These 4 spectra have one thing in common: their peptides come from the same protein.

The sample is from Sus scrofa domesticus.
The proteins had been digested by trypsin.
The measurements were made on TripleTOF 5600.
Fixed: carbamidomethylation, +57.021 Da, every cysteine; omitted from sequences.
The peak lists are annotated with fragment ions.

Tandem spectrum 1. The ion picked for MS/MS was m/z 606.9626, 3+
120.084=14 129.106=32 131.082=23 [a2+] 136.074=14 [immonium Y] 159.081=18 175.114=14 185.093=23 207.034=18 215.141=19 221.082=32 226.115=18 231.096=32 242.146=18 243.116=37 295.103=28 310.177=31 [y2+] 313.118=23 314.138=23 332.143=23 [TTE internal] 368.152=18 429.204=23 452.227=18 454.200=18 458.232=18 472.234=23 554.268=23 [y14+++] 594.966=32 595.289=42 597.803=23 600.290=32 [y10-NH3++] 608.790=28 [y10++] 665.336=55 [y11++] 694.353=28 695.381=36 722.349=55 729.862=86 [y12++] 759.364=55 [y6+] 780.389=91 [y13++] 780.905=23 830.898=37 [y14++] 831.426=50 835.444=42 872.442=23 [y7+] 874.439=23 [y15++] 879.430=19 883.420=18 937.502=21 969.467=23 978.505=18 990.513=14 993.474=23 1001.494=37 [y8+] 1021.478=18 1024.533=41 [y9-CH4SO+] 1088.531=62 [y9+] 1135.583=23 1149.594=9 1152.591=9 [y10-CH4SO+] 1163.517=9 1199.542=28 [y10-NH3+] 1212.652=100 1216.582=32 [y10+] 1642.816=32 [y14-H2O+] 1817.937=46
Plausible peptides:
* ASTTEIQSELSSM(ox)KYK: almost certain

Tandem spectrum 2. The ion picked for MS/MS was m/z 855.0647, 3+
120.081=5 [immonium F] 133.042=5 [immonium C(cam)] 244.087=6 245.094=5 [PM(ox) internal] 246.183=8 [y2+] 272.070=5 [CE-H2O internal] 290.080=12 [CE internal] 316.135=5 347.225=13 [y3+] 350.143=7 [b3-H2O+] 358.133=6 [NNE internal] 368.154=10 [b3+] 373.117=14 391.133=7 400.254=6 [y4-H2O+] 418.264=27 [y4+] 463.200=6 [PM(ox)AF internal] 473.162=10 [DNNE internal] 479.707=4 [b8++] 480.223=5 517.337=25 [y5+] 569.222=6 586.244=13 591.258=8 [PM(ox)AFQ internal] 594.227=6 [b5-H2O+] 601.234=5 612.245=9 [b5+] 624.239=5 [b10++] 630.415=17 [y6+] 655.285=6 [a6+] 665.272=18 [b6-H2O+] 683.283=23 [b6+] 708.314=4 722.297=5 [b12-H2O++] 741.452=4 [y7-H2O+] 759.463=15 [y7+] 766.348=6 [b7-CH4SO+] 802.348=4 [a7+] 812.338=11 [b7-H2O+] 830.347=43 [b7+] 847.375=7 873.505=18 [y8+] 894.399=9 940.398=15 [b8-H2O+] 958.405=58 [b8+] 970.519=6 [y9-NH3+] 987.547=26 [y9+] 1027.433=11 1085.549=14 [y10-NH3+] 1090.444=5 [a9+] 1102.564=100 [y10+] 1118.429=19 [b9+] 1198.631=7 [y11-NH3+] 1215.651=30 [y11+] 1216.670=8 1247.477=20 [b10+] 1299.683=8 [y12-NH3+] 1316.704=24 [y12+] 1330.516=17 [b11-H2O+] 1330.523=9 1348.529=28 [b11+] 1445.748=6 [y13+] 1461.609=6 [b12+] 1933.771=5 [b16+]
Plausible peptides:
* ETHPM(ox)AFQCETLDNNEIVATVK: almost certain

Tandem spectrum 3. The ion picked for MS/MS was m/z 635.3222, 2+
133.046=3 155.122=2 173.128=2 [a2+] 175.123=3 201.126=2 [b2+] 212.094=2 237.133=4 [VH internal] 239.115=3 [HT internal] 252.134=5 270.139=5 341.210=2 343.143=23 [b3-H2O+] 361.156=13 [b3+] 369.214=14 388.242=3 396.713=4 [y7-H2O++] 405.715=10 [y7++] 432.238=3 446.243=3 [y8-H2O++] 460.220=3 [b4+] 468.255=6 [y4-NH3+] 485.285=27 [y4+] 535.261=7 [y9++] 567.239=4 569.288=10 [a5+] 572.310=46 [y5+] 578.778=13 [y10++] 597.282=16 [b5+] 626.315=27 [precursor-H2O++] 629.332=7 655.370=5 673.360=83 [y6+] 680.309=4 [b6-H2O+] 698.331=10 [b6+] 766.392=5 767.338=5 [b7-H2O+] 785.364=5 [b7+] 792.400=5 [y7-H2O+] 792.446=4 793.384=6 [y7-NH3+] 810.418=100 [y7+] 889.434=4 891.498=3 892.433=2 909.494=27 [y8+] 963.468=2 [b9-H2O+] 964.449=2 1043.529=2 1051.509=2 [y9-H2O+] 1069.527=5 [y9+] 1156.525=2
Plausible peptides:
* LSCVHTSPVNR: almost certain

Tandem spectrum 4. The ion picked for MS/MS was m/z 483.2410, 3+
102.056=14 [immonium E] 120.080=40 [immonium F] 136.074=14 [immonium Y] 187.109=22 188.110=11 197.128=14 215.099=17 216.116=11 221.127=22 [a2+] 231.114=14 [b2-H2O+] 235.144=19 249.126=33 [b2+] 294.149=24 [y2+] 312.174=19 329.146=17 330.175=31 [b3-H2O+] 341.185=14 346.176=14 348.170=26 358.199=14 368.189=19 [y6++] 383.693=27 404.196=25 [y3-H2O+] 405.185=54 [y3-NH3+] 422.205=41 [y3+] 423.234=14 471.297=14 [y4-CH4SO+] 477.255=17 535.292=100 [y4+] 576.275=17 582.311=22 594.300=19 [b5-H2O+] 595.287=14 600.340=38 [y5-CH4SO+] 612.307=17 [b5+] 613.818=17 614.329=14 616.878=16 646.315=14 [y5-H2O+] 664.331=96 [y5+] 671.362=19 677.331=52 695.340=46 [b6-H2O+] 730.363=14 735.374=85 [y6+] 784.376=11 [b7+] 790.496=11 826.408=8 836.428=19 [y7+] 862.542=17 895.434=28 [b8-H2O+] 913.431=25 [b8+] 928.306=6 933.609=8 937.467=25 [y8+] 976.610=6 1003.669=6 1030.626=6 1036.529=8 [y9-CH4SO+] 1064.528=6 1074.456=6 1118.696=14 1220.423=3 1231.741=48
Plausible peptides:
* FTVYTTAELQM(ox)K: almost certain

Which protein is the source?
Sperm acrosome membrane-associated protein 1 (SPACA1, D5K8A9).

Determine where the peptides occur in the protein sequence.
LSCVHTSPVNR (136-146), ETHPMAFQCETLDNNEIVATVK (175-196), FTVYTTAELQMK (197-208), ASTTEIQSELSSMKYK (255-270).

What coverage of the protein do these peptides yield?
21% coverage, from 61 of 295 residues.